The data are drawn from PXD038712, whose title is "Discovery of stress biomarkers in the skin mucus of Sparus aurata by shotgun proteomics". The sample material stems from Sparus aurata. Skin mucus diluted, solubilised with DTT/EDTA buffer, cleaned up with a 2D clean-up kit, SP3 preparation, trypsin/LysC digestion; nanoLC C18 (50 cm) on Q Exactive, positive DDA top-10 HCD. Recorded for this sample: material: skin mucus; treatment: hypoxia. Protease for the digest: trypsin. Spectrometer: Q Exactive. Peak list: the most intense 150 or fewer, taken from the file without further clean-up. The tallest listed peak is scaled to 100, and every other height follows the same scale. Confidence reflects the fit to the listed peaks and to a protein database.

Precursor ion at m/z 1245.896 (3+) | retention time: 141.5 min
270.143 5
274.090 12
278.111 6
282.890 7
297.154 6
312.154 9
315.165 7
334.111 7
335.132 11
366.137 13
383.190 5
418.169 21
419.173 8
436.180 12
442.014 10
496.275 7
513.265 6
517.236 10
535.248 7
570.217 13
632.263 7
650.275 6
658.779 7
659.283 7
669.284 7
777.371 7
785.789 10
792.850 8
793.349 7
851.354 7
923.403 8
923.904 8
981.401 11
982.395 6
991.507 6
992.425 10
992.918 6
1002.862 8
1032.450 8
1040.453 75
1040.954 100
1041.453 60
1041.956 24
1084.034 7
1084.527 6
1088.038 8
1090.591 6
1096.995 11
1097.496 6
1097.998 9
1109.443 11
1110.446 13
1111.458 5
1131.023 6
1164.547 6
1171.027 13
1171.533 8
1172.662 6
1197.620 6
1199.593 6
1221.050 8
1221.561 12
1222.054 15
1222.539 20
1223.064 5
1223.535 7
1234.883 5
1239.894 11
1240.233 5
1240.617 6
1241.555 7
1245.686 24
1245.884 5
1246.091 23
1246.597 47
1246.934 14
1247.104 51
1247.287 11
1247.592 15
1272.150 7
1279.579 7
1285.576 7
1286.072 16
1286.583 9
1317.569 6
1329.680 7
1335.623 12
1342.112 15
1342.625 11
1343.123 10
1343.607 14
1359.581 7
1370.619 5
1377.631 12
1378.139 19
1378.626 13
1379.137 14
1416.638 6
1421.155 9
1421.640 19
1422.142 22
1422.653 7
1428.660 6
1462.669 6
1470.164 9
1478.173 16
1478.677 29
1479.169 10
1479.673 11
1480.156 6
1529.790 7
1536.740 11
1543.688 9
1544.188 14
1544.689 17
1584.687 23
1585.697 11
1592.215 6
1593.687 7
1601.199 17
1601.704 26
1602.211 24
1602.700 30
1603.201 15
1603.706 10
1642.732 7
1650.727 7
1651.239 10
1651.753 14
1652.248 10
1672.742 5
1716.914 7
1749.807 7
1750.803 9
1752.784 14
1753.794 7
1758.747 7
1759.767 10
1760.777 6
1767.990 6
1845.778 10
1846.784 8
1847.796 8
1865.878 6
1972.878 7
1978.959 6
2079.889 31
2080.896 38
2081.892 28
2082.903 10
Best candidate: YGNTVDMNSALETFIPHSSSPQHIEEC[Carbamidomethyl]C[Carbamidomethyl]GWLR - 99%
Formula: C160H239N45O53S3 | Calculated mass: 3734.6552 Da | Explained intensity: 55% | Bond coverage: 19 of 31 | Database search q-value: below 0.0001 | Precursor neutral mass: 3734.666 Da | Stretches of unproven order: Y1-N3, T13-F14, P16-H17, P21-Q22, C27-R32
Peak assignments:
1040.954 y17++ M+1
1040.453 y17++
1041.453 y17++ M+2
2080.896 y17+ M+1
2079.889 y17+
1602.700 y27++ M+3
1478.677 y25++ M+1
2081.892 y17+ M+2
1601.704 y27++ M+1
1041.956 y17++ M+3
1602.211 y27++ M+2
1584.687 y12+
418.169 b4-H2O+
1222.539 y9+
1378.139 y23++ M+1
1601.199 y27++
1478.173 y25++
1286.072 y21++ M+1
1342.112 y22++
1222.054 y20++ M+2
1651.753 y28++ M+2
1110.446 y8+ M+1
1377.631 y23++
436.180 b4+
1221.561 y20++ M+1
1342.625 y22++ M+1
1109.443 y8+
1585.697 y12+ M+1
335.132 b3+
1096.995 y18++
1479.673 y25++ M+3
1239.894 precursor-H2O+++
1651.239 y28++ M+1
1343.123 y22++ M+2
517.236 b5-H2O+
1652.248 y28++ M+3
1845.778 y15+
1479.169 y25++ M+2
2082.903 y17+ M+3
1286.583 y21++ M+2
1421.155 y24++
1097.998 y18++ M+2
1846.784 y15+ M+1
923.403 y15++
1221.050 y20++
1847.796 y15+ M+2
792.850 y12++
923.904 y15++ M+1
419.173 b4-H2O+ M+1
1758.747 y14+
1285.576 y21++
1359.581 y10+
535.248 b5+
1650.727 y28++
315.165 internal-NTV
793.349 y12++ M+1
632.263 b6-H2O+
851.354 y6+
1223.535 y9+ M+1
1097.496 y18++ M+1
1592.215 y27-H2O++
650.275 b6+
297.154 internal-NTV-H2O
1245.884 precursor+++
1240.233 precursor-H2O+++ M+1
1111.458 y8+ M+2